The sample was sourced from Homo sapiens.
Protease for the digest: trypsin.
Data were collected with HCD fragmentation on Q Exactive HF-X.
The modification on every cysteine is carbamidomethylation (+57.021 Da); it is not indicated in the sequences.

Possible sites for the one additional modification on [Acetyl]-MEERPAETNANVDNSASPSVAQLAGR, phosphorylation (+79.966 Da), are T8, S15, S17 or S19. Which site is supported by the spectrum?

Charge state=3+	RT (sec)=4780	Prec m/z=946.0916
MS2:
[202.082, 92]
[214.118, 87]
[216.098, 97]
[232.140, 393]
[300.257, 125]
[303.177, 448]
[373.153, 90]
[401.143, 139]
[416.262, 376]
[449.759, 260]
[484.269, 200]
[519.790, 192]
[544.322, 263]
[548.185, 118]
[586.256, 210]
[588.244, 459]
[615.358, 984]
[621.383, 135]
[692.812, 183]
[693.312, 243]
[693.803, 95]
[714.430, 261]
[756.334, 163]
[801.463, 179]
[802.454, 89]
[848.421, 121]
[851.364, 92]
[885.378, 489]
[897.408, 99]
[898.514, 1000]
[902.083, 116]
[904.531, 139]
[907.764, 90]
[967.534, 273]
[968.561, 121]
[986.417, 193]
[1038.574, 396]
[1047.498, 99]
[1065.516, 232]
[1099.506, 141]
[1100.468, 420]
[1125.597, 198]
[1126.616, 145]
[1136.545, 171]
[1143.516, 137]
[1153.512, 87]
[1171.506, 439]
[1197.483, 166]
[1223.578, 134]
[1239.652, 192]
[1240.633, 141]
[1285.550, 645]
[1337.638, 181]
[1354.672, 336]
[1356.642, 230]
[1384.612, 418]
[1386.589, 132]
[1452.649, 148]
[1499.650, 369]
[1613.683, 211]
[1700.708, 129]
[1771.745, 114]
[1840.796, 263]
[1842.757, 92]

Site = S17; peptide = [Acetyl]-MEERPAETNANVDNSAS[Phospho]PSVAQLAGR. S17 fits y10 at 1065.516, y11 at 1136.545 and b15 at 1700.708; the alternative, S15, fails to. The ion evidence from y9++ at 449.759, y8 at 801.463 and y9 at 898.514 matches a modified S17 and not a modification on S19. Agreement with b9 at 1100.468, b10 at 1171.506 and b11 at 1285.550 is found for S17 but not for T8.

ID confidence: 99%
Annotation: 898.51 (y9), 615.36 (y6), 1285.55 (b11), 885.38 (b7), 588.24 (b4), 303.18 (y3), 1171.51 (b10), 1100.47 (b9), 1384.61 (b12), 1038.57 (y11-H3PO4), 232.14 (y2), 416.26 (y4), 1499.65 (b13), 1354.67 (y14-H3PO4), 967.53 (y10-H3PO4), 544.32 (y5), 714.43 (y7), 449.76 (y9++), 693.31 (b12++ isotope), 1065.52 (y10), 1613.68 (b14), 586.26 (b10++), 484.27 (y10-H3PO4++), 1125.60 (y12-H3PO4), 986.42 (b8), 1239.65 (y13-H3PO4), 519.79 (y11-H3PO4++), 692.81 (b12++), 801.46 (y8), 1136.55 (y11), 756.33 (b6), 1452.65 (y14), 1143.52 (a10), 1223.58 (y12), 1700.71 (b15), 1771.75 (b16), 1047.50 (y10-H2O), 216.10 (internal TN), 202.08 (internal NS), 214.12 (internal NV)